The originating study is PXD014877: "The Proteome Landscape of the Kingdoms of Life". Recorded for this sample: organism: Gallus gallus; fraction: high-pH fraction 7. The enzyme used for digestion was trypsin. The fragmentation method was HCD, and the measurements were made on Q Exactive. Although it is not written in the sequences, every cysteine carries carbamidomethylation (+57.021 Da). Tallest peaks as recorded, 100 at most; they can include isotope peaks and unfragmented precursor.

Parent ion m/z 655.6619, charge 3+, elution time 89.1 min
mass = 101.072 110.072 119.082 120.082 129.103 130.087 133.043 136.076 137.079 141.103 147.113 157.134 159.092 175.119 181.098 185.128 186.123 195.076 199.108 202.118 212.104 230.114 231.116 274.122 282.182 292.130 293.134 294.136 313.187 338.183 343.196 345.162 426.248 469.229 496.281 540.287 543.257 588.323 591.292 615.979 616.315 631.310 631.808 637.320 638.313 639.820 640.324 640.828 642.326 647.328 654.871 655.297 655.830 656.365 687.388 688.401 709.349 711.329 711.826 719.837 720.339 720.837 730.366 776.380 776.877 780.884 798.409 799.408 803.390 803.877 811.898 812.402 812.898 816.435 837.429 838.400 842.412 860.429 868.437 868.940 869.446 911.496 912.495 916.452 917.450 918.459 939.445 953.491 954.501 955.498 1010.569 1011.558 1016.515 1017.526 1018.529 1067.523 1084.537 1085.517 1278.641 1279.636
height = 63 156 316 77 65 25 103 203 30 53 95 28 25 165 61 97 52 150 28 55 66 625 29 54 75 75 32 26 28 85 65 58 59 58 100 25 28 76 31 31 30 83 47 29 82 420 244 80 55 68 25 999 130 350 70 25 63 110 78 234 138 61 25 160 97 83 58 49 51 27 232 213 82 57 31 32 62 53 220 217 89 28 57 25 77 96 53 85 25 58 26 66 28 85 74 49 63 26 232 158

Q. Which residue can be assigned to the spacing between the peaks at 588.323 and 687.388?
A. The interval measures 99.065 and matches valine (V), residue mass 99.068.

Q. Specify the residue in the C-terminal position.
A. It is arginine (R).

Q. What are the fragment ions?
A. 175.119: y1 +R; 338.183: y2 +Y; 588.323: y4 +HI; 687.388: y5 +V; 816.435: y6 +E; 953.491: y7 +H; 1067.523: y8 +N; 591.292: y9 2+ +N; 1278.641: y10 +P; 639.820: y10 2+; 719.837: y11 2+ +C; 776.380: y12 2+ +L; 811.898: y13 2+ +A; 868.437: y14 2+ +I; 230.114: b2 +TQ; 343.196: b3 +I; 631.310: y10-NH3 2+; 711.329: y11-NH3 2+; 803.390: y13-NH3 2+; 212.104: b2-H2O; 202.118: a2; 157.134: int IA-CO; 185.128: int IA; 274.122: int LC; 313.187: int QIA; 101.072: Imm-Q; 110.072: Imm-H; 133.043: Imm-C(cam); 136.076: Imm-Y; 137.079: Imm-Y 13C; 231.116: b2 13C; 631.808: y10-NH3 2+ 13C; 640.324: y10 2+ 13C; 640.828: y10 2+ 13C2; 711.826: y11-NH3 2+ 13C; 720.339: y11 2+ 13C; 720.837: y11 2+ 13C2; 776.877: y12 2+ 13C; 812.402: y13 2+ 13C; 812.898: y13 2+ 13C2; 868.940: y14 2+ 13C; 869.446: y14 2+ 13C2; 954.501: y7 13C; 1279.636: y10 13C

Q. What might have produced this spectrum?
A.
1. TQIALCPNNHEVHIYR - very strong

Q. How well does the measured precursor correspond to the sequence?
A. The expected m/z is 655.6635, making the error -2.4 ppm.

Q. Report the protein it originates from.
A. Actin related protein 2/3 complex subunit 1B (ARPC1B, A0A8V0ZJA4, Gallus gallus), residues 115 to 130 (not unique: other genes encoding it, 1).

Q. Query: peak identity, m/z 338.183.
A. The signal at m/z 338.183 is annotated y2: the last 2 residues (YR), charge 1+.

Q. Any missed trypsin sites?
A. The peptide contains none.